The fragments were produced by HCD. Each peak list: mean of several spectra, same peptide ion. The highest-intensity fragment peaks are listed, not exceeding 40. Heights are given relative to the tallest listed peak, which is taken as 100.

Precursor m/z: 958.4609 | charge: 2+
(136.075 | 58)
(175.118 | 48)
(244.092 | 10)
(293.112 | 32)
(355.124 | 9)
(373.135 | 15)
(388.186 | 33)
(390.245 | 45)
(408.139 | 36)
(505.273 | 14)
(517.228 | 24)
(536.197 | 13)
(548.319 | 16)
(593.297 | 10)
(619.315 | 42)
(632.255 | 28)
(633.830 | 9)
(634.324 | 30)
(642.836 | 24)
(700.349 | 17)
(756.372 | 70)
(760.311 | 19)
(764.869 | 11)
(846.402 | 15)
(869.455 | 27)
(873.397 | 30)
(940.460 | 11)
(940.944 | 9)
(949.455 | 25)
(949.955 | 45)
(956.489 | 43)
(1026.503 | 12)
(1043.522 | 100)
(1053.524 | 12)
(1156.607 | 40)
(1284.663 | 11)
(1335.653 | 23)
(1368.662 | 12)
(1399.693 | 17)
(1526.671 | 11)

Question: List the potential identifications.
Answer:
1. Q(-17.03)IYEDQLSSLHNDSKR	very high, 99%

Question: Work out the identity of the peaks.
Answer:
- imm Y, 136.08
- y1, 175.12
- int. DQ, 244.09
- int. YE, 293.11
- int. EDQ-H2O, 355.12
- int. EDQ, 373.14
- b3, 388.19
- y3, 390.25
- int. YED, 408.14
- y4, 505.27
- b4, 517.23
- int. YEDQ, 536.20
- y5, 619.32
- b5, 632.26
- y11-H2O^2+, 633.83
- y11-NH3^2+, 634.32
- y11^2+, 642.84
- y12^2+, 700.35
- y6, 756.37
- b6, 760.31
- y13^2+, 764.87
- y14^2+, 846.40
- y7, 869.46
- b7, 873.40
- p-H2O^2+, 949.46
- p-H2O^2+ 13C, 949.96
- y8, 956.49
- y9-NH3, 1026.50
- y9, 1043.52
- y10, 1156.61
- y11, 1284.66
- y12, 1399.69
- b13, 1526.67